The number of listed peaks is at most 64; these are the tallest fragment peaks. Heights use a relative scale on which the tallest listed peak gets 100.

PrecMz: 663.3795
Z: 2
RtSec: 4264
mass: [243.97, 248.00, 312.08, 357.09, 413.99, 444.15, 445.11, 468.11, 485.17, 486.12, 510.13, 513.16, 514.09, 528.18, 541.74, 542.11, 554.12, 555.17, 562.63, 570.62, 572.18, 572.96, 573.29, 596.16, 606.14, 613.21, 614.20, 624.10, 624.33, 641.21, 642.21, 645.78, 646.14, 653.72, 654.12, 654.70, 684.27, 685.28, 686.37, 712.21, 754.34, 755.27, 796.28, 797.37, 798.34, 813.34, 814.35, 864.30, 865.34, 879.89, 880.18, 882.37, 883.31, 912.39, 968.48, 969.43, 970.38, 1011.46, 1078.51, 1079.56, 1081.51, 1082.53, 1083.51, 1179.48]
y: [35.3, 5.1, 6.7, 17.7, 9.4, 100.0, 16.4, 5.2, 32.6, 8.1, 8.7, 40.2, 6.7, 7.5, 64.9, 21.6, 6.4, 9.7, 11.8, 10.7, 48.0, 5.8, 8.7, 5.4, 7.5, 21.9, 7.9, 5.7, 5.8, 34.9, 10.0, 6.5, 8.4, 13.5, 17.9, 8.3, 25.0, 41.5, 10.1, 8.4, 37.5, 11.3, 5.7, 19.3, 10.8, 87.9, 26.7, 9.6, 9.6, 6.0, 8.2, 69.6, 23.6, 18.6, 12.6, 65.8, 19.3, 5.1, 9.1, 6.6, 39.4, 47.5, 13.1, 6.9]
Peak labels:
b2	243.97
y2	248.00
b3	357.09
b4	413.99
y4	444.15
y4 isotope	445.11
y9++ or a5	485.17
b5	513.16
b5 isotope	514.09
y10++	541.74
y5-H2O	554.12
y5-NH3	555.17
y5	572.18
a6	613.21
b6-NH3	624.33
b6	641.21
b6 isotope	642.21
precursor-H2O++	654.12
y6	685.28
y6 isotope	686.37
b7	754.34
b7 isotope	755.27
y7-NH3	796.28
y7	813.34
y7 isotope	814.35
b8-H2O	864.30
b8	882.37
b8 isotope	883.31
y8	912.39
y9	969.43
y9 isotope	970.38
b10	1078.51
b10 isotope	1079.56
y10	1082.53
y10 isotope	1083.51
b11	1179.48
Peptide call: GWLGVQIQPVTK (prob. 99%)
Mods: none; Mass error: -4.4 ppm; Explained intensity: 77%; Cleavages seen: 9 of 11; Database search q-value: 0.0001; Measured neutral mass: 1324.744 Da; Order taken from the database: G1-W2, P9-V10

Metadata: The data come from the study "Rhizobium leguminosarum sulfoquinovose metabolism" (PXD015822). Sample origin: Rhizobium cf. leguminosarum. Whole-cell lysates in SDS buffer, acetone precipitation, urea/thiourea resuspension, TCEP reduction, chloroacetamide alkylation, overnight trypsin digestion, C18 StageTip cleanup; label-free DDA on LTQ Orbitrap Elite. Conditions of this sample: material: whole cell lysate; treatment: sulfoquinovose. Proteolysis was carried out with trypsin. Instrument: LTQ Orbitrap Elite (fragmentation by CID). Low-resolution MS/MS; allow 0.5 m/z on fragment masses.